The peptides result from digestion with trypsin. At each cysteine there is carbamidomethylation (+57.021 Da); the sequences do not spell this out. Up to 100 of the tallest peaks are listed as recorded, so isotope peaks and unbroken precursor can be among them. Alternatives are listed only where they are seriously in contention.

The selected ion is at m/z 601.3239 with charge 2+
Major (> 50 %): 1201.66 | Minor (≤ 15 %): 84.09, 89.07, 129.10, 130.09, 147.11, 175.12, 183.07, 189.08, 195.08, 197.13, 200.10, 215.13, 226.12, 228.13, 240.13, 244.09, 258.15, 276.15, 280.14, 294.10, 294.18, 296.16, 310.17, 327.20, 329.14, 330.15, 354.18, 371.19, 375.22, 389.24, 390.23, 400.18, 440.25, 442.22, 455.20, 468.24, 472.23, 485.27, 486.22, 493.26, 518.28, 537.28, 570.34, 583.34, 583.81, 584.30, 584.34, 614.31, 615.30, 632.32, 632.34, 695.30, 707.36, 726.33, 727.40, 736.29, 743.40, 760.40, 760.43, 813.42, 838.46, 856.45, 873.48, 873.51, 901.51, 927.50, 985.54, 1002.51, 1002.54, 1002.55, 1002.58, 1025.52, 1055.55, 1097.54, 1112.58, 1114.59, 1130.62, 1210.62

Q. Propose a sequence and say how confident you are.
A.
1. AQEIKNELEK (confident, 99%)

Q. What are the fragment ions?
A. [(760.43, "y6"), (329.14, "b3"), (200.10, "b2"), (873.51, "y7"), (614.31, "y5-18"), (632.32, "y5"), (1055.55, "b9"), (258.15, "y2-18"), (129.10, "y1-18"), (813.42, "b7"), (518.28, "y4"), (147.11, "y1"), (276.15, "y2"), (1112.58, "y9-18"), (1130.62, "y9"), (442.22, "b4"), (1002.55, "y8"), (985.54, "y8-17"), (486.22, "int(NELE)"), (743.40, "y6-17"), (615.30, "y5-17"), (570.34, "b5"), (371.19, "int(QEI)"), (389.24, "y3"), (493.26, "y8-17^2")]

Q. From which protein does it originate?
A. DNA topoisomerase 1 (topA, P55991, Helicobacter pylori), residues 224 to 233.

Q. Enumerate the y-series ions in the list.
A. y1, y2, y3, y4, y5, y6, y7, y8 and y9.